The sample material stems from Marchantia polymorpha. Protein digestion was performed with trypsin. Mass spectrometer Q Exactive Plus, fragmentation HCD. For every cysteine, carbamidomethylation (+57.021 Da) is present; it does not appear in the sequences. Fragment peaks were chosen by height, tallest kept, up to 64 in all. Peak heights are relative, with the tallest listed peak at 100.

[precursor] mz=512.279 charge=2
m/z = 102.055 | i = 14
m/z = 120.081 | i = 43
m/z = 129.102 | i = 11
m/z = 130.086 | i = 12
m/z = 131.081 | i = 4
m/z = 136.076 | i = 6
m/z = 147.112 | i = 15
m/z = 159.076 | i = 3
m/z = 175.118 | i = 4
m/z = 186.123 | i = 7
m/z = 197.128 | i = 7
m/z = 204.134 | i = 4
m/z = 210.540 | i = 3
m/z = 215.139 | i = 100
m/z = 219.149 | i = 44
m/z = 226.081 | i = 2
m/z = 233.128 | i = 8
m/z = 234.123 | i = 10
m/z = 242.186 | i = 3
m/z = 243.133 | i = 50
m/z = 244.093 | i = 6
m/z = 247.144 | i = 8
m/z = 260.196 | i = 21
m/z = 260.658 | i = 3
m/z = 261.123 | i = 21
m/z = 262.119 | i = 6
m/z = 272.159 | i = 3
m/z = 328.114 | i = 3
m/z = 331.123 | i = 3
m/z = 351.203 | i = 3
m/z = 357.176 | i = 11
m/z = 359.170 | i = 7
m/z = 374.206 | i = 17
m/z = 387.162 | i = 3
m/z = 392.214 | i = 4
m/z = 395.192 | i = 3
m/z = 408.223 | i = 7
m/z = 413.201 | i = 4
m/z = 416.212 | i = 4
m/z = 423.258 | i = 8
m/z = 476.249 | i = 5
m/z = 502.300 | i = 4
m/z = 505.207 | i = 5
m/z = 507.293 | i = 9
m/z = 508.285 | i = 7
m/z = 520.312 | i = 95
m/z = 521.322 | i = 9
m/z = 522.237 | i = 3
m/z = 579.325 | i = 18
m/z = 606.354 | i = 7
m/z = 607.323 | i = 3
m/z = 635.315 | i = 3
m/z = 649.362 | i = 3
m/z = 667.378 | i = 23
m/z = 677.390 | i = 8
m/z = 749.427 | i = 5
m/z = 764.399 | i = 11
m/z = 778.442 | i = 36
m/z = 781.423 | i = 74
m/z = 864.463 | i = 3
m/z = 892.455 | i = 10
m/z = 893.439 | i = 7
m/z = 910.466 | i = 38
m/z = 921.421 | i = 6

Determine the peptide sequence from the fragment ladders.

Precursor record: m/z 512.279 | charge 2+ | neutral mass 1022.543 Da.

Start at 19.018 (water plus a proton) and follow the y series from the C-terminus:
y1 147.112: +128.094 = K
y2 260.196: +113.084 = L/I
y3 423.258: +163.062 = Y
y4 520.312: +97.054 = P
y5 667.378: +147.066 = F
y6 781.423: +114.045 = N
y7 910.466: +129.043 = E
Delta mass, final y ion to intact peptide (MH+): 113.08 = L/I

b ions, from the N-terminus, starting at a proton (1.007):
b2 243.133: +242.126 = tentatively E + L/I, or K + N, order unknown
b3 357.176: +114.043 = N

The peptide assignment is LENFPYLK, for which the calculated mass is 1022.544 Da. The steps do not tell L from I, so the letters chosen there are not shown by the ladders.

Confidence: 99%
Matched peaks: a_2 = 215.139 | y_4 = 520.312 | y_6 = 781.423 | b_2 = 243.133 | F immonium = 120.081 | y_7 = 910.466 | y_5 = 667.378 | internal-PY = 261.123 | y_2 = 260.196 | internal-PYL = 374.206 | y_1 = 147.112 | E immonium = 102.055 | y_1-NH3 = 130.086 | b_3 = 357.176 | y_1-H2O = 129.102 | y_6-NH3 = 764.399 | internal-NF-CO = 234.123 | y_7-H2O = 892.455 | internal-PY-CO = 233.128 | y_3 = 423.258 | y_7-NH3 = 893.439 | internal-NFP = 359.170 | Y immonium = 136.076 | internal-EN = 244.093 | internal-NF = 262.119 | y_4-H2O = 502.300 | internal-NFPY = 522.237 | y_4++ = 260.658 | y_2-H2O = 242.186 | internal-EN-H2O = 226.081